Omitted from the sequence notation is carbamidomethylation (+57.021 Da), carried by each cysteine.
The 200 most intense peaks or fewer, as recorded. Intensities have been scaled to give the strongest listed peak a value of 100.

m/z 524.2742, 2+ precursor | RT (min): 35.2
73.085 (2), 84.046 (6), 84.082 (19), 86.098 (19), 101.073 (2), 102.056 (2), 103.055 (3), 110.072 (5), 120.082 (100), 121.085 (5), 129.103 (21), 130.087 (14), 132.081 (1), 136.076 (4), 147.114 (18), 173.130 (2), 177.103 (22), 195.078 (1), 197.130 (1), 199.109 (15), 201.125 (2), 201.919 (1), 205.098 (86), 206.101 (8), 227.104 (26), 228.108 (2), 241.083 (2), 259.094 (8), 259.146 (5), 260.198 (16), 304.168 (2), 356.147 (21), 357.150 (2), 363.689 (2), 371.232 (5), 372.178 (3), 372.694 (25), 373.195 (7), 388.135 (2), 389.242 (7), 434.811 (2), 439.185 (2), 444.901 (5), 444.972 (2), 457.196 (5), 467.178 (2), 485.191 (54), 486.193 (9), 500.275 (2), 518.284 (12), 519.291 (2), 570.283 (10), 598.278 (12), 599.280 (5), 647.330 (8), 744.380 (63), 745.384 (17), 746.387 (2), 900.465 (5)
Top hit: FGVPEEEIK - almost certain, 99%
Modified residues: none
Order not fixed by the main ion series: none
Fragment assignments: immonium E-H2O (84.05); immonium K-NH3 (84.08); immonium L/I (86.10); immonium E (102.06); immonium F (120.08); immonium F isotope (121.09); y1-H2O+ (129.10); y1-NH3+ (130.09); y1+ (147.11); a2+ (177.10); internal VP (197.13); internal PE-CO (199.11); b2+ (205.10); b2+ isotope (206.10); internal PE (227.10); internal PE isotope (228.11); internal EE-H2O (241.08); internal EE (259.09); y2+ (260.20); b3+ (304.17); internal PEE (356.15); internal PEE isotope (357.15); y6-H2O++ (363.69); y3-H2O+ (371.23); internal EEI (372.18); y6++ (372.69); y6++ isotope (373.20); internal EEE (388.14); y3+ (389.24); internal PEEE (485.19); internal PEEE isotope (486.19); y4-H2O+ (500.28); y4+ (518.28); y4+ isotope (519.29); internal PEEEI (598.28); internal PEEEI isotope (599.28); y5+ (647.33); y6+ (744.38); y6+ isotope (745.38); y6+ 2nd isotope (746.39); y8+ (900.47)

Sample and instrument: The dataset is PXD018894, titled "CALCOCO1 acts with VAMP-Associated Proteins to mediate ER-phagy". The analysed material came from Homo sapiens. The sample: strain: Flp-In T-REx HEK293; material: cell lysate; genotype: stable expression of EGFP-CALCOCO1; treatment: bait: EGFP-CALCOCO1; extract: GFP immunoprecipitate. Digested with trypsin. The instrument in this experiment was Q Exactive; ions were fragmented by HCD.